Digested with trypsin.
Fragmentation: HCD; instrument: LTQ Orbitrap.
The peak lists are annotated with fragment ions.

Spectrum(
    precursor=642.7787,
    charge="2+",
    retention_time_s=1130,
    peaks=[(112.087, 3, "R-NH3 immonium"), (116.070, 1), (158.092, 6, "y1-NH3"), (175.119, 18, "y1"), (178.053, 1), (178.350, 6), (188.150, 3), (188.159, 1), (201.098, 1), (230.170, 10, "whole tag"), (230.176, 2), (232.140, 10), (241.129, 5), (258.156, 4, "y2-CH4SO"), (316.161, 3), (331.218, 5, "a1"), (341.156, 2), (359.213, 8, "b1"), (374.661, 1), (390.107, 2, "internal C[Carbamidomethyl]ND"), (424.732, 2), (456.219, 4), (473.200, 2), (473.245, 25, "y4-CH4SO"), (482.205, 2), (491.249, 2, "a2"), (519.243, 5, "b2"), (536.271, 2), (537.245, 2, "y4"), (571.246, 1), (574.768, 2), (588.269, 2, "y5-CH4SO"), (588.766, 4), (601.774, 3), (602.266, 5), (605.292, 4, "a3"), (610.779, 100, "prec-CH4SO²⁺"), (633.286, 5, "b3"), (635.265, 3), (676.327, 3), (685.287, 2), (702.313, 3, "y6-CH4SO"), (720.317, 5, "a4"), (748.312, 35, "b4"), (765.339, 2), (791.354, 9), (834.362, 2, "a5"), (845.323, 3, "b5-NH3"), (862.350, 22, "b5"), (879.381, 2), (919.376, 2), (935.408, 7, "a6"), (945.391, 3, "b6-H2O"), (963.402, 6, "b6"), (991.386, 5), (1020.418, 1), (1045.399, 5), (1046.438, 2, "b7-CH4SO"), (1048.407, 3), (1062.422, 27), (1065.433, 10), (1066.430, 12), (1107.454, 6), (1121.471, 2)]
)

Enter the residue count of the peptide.
Number of residues: 8.

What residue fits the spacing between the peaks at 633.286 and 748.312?
The step is 115.026; aspartate (D) has residue mass 115.027 and matches it.

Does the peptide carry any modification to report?
Yes. Reportable: a TMT 6/10/11-plex tag on the N-terminus, carbamidomethylation on C2 and oxidation on M7.

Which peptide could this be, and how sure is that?
[TMT6plex]-EC[Carbamidomethyl]NDNTM[Oxidation]R
Conf.: 99%
Other possibilities: nothing close